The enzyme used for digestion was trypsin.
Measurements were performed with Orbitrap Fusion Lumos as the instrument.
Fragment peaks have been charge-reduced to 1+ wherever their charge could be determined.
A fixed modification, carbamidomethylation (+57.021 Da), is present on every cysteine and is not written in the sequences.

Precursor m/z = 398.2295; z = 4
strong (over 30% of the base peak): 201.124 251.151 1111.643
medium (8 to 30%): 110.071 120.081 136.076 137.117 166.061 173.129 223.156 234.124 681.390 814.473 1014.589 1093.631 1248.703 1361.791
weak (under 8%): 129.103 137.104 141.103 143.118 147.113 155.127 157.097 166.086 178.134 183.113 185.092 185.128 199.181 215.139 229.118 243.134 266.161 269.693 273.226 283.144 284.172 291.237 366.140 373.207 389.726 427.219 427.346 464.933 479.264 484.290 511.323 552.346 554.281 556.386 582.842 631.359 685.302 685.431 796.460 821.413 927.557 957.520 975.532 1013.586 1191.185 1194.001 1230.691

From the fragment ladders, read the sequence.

Charge 4+ and m/z 398.2295 put the neutral mass of the precursor at 1588.889 Da.

The y ions, taken from the C-terminus, build up from water plus a proton (19.018):
y1 155.127: +136.109 = K(+8.01)
y2 291.237: +136.110 = K(+8.01)
y3 427.346: +136.109 = K(+8.01)
y4 556.386: +129.040 = E
y5 685.431: +129.045 = E
y6 814.473: +129.042 = E
y7 927.557: +113.084 = L/I
y8 1014.589: +87.032 = S
y9 1111.643: +97.054 = P
y10 1248.703: +137.060 = H
y11 1361.791: +113.088 = L/I
What is left from the last y ion to MH+: 228.11 = a gap that fits D + L/I, or E + V, or M + P, or N + N (order open)

The b-ion series, read from the N-terminus, with a start of 1.007 (one proton):
b2 229.118: +228.111 = a gap that fits D + L/I, or E + V, or M + P (order open)
b4 479.264: +250.146 = a gap that fits H + L/I (order open)

These steps get as far as [gap 228.111]LHPSLEEEK[Label:13C(6)15N(2)]K[Label:13C(6)15N(2)]K[Label:13C(6)15N(2)], leaving the gaps open. I and L are not distinguished.

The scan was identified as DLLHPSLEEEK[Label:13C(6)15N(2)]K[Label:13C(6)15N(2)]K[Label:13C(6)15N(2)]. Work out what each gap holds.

228.111: DL, 228.111 by calculation
The peptide's calculated mass is 1588.889 Da.

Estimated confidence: firm, 99%
Ion assignments:
ion	m/z
imm. H	110.071
y1-H2O	137.117
y3³⁺	143.118
y1	155.127
int PS-CO	157.097
int PS	185.092
a2	201.124
int LE-CO	215.139
int LH-CO	223.156
b2	229.118
int LE	243.134
int LH	251.151
int EK[Label:13C(6)15N(2)]	266.161
y4-H2O²⁺	269.693
y2-H2O	273.226
y2	291.237
int PSLE	427.219
y3	427.346
b4	479.264
y4	556.386
y11²⁺	681.390
int PSLEEE	685.302
y5	685.431
y6-H2O	796.460
y6	814.473
y7	927.557
y8	1014.589
y9-H2O	1093.631
y9	1111.643
y10-H2O	1230.691
y10	1248.703
y11	1361.791